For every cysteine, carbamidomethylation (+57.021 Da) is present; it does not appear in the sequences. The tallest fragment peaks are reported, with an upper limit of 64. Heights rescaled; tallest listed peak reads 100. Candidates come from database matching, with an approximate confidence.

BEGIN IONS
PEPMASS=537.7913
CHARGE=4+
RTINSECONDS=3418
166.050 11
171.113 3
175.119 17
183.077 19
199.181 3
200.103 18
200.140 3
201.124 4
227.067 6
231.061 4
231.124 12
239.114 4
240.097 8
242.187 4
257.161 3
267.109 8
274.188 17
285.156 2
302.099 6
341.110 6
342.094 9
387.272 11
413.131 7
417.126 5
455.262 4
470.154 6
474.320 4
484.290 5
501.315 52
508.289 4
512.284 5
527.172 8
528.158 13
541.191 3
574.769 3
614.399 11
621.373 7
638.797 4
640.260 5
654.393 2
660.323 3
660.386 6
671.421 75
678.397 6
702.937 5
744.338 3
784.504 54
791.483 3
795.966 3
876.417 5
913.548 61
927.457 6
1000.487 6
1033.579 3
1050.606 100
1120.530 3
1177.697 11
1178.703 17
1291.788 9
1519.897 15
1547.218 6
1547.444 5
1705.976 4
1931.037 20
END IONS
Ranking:
1. AQQDDADILKHELGINLVR | 99%
Molecular formula: C92H154N28O31
Monoisotopic mass: 2147.1335 Da
From protein: Beta-galactosidase (lacZ, A0A0B7GXG2)
Measured neutral mass: 2147.136 Da
Order not shown by the fragments: A1-Q2, Q3-D4
Annotated peaks:
* 175.119 = y1
* 274.188 = y2
* 387.272 = y3
* 501.315 = y4
* 614.399 = y5
* 671.421 = y6
* 784.504 = y7
* 913.548 = y8
* 1050.606 = y9
* 1178.703 = y10
* 1291.788 = y11
* 702.937 = y12++
* 1519.897 = y13
* 795.966 = y14++
* 1705.976 = y15
* 200.103 = b2
* 257.161 = y2-NH3
* 484.290 = y4-NH3
* 654.393 = y6-NH3
* 1033.579 = y9-NH3
* 1931.037 = y17-H2O
* 183.077 = b2-NH3
* 541.191 = b5-NH3
* 171.113 = int(LG)
* 231.061 = int(DD)
* 239.114 = int(HE-CO)
* 242.187 = int(LK)
* 267.109 = int(HE)
* 285.156 = int(GIN)
* 302.099 = int(DDA)
* 417.126 = int(DDAD)
* 508.289 = int(LKHE)

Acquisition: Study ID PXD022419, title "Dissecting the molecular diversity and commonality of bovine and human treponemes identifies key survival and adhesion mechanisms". Recorded for this sample: organism: Treponema phagedenis; material: cell pellet. The proteins were cleaved with trypsin. Note that the instrument was Q Exactive.